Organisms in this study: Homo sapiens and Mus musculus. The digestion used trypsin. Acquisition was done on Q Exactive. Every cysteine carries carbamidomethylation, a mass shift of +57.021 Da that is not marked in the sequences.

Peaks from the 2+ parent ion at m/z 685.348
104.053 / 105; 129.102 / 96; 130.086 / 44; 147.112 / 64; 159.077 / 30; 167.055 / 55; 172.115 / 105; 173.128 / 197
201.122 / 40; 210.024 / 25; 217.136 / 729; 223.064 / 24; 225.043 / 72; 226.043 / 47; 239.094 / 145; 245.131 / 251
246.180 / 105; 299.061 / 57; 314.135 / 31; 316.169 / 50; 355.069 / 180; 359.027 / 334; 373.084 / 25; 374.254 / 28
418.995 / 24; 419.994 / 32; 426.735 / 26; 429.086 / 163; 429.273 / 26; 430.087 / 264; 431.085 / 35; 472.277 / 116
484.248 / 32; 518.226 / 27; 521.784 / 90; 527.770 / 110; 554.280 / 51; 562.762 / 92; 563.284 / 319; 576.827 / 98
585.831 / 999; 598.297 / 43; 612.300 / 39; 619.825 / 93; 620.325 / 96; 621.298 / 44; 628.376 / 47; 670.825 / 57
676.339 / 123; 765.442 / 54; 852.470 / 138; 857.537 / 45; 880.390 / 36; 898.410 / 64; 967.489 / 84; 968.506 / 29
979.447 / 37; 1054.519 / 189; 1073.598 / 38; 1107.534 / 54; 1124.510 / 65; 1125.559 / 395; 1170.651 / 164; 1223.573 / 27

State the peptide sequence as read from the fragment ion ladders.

The neutral mass calculated from the precursor m/z 685.348 and charge 2+ is 1368.681 Da.

We read the y series from the C-terminus, starting from water plus a proton (19.018):
y1 147.112: +128.094 = K
y2 246.180: +99.068 = V
y4 472.277: +226.097 = a mass that would fit E + P
y5 628.376: +156.099 = R
y6 765.442: +137.066 = H
y7 852.470: +87.028 = S
y8 967.489: +115.019 = D
y9 1054.519: +87.030 = S
y10 1125.559: +71.040 = A
What remains between the final y ion and the whole peptide (MH+)? 244.13 = a mass that would fit F + P, or L/I + M

b series read N-terminus first; origin at a proton (1.007):
b2 245.131: +244.124 = a mass that would fit F + P, or L/I + M
b3 316.169: +71.038 = A
b5 518.226: +202.057 = a mass that would fit D + S
b ion 898.410: +380.184 = an unread stretch
b ion 1124.510: +226.100 = a mass that would fit E + P
b ion 1223.573: +99.063 = V
From the last b ion to the whole peptide (MH+, less water): 128.11 = K

So far the sequence reads (244.124 Da)ASDSHR(226.100 Da)VK, with masses in place of the unread parts.

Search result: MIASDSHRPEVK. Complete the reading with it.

The gap of 244.124 is MI, calculated 244.125.
The gap of 226.100 is PE, calculated 226.095.
Whole peptide: calculated 1368.682 Da, measured 1368.681.

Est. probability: 0.99
Interpreted peaks: y1 +K 147.112; y2 +V 246.180; y4 +PE 472.277; y5 +R 628.376; y6 +H 765.442; y7 +S 852.470; y7++ 426.735; y8 +D 967.489; y8++ 484.248; y9 +S 1054.519; y9++ 527.770; y10 +A 1125.559; y10++ 563.284; y11++ +I 619.825; b2 +MI 245.131; b3 +A 316.169; b5 +SD 518.226; b8 +SHR 898.410; b10 +PE 1124.510; b10++ 562.762; b11 +V 1223.573; b11++ 612.300; y1-H2O 129.102; y1-NH3 130.086; y10-H2O 1107.534; y10-H2O++ 554.280; a2 217.136; precursor-H2O++ 676.339; int AS 159.077; imm(M) 104.053; y11++ iso1 620.325